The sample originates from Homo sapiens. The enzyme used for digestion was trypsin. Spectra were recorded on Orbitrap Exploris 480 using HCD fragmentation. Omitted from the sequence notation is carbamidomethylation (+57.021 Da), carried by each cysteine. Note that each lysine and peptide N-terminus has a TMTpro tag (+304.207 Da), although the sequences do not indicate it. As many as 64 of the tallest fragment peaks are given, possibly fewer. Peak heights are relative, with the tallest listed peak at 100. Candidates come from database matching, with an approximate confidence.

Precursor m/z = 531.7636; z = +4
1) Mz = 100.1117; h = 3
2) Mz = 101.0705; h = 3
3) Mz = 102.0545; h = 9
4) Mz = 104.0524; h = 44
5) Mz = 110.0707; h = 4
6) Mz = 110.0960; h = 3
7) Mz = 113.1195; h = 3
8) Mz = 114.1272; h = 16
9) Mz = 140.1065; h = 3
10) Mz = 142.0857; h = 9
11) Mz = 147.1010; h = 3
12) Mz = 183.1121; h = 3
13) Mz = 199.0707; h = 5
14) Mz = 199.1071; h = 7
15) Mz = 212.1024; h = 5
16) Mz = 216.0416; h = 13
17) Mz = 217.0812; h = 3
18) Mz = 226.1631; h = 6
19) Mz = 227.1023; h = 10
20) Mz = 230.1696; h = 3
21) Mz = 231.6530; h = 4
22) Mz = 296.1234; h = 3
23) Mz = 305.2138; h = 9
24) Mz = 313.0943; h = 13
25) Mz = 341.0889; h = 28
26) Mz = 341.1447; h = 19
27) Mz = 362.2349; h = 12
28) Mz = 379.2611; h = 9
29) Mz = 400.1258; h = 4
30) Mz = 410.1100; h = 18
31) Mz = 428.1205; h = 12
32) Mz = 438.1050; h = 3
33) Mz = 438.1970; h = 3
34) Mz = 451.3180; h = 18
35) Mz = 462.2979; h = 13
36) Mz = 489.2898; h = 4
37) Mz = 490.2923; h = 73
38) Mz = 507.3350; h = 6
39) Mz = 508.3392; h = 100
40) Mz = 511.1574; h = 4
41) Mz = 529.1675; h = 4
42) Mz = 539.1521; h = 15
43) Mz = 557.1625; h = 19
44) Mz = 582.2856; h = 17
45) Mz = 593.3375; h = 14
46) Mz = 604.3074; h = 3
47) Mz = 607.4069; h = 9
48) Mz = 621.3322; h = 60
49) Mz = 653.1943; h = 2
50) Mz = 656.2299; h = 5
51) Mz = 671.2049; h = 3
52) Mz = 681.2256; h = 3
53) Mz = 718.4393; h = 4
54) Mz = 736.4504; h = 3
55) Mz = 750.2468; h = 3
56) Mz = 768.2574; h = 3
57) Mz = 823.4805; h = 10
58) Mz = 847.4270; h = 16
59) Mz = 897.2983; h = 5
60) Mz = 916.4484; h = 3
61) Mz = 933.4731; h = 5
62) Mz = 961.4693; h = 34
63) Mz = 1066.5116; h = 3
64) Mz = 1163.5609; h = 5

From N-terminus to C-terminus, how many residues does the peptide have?
It contains 13 residues.

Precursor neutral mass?
2123.025 Da, calculated as (m/z − 1.00728) × 4.

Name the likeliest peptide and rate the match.
GQMPENPY[Phospho]SEVGK
Estimated probability: 0.99

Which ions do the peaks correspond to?
451.3180 y1+, 226.1631 y1++, 508.3392 y2+, 607.4069 y3+, 736.4504 y4+, 823.4805 y5+, 1066.5116 y6+, 1163.5609 y7+, 582.2856 y7++, 362.2349 b1+, 490.2923 b2+, 621.3322 b3+, 847.4270 b5+, 961.4693 b6+, 718.4393 y4-H2O+, 604.3074 b3-NH3+, 462.2979 a2+, 593.3375 a3+, 933.4731 a6+, 199.0707 internal-SE-H2O, 199.1071 internal-PE-CO, 212.1024 internal-NP, 217.0812 internal-SE, 227.1023 internal-PE, 313.0943 internal-PY[Phospho]-CO, 341.0889 internal-PY[Phospho], 341.1447 internal-PEN, 410.1100 internal-PY[Phospho]S-H2O, 428.1205 internal-PY[Phospho]S, 438.1970 internal-PENP, 557.1625 internal-PY[Phospho]SE, 656.2299 internal-PY[Phospho]SEV, 681.2256 internal-PENPY[Phospho], 768.2574 internal-PENPY[Phospho]S, 101.0705 immonium Q, 102.0545 immonium E, 104.0524 immonium M, 216.0416 immonium Y(ph), 305.2138 whole tag

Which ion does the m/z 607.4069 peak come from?
The peak at m/z 607.4069 belongs to y3+, i.e. the last 3 residues (VGK), charge 1+.

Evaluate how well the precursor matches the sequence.
The error is -0.1 ppm relative to the theoretical m/z of 531.7637.